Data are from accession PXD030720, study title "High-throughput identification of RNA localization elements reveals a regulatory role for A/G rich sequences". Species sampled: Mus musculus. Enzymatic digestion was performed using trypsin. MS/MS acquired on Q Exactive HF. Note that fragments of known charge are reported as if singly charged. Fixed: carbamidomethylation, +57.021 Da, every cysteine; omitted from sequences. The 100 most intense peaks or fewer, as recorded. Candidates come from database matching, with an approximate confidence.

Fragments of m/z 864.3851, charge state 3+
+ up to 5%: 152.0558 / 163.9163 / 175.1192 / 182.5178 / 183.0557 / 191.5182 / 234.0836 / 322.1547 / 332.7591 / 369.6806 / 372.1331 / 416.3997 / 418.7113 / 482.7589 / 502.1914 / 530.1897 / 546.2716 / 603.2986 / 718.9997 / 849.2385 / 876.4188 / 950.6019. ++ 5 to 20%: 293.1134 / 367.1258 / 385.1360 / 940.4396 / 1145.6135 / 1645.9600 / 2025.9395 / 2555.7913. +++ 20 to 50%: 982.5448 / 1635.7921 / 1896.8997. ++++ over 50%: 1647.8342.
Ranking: {"EDGTYEFNPNLLEEAHEWNQR": "90%"}
PTMs: none
Calculated mass: 2590.1361 Da
Mass error: -1.0 ppm
Explained intensity: 34%
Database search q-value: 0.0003
Source protein: NEDD4-binding protein 2-like 1 (N4bp2l1, Q3V2Q8)
Location: 79-99
Protein's organism: Mus musculus
Order taken from the database: E1-Y5, F7-N8, P9-E14, A15-E17, W18-Q20
Peak labels: 175.1192 y1 | 603.2986 y4 | 940.4396 y7 | 1635.7921 y13 | 1896.8997 y15 | 2025.9395 y16 | 385.1360 b4-H2O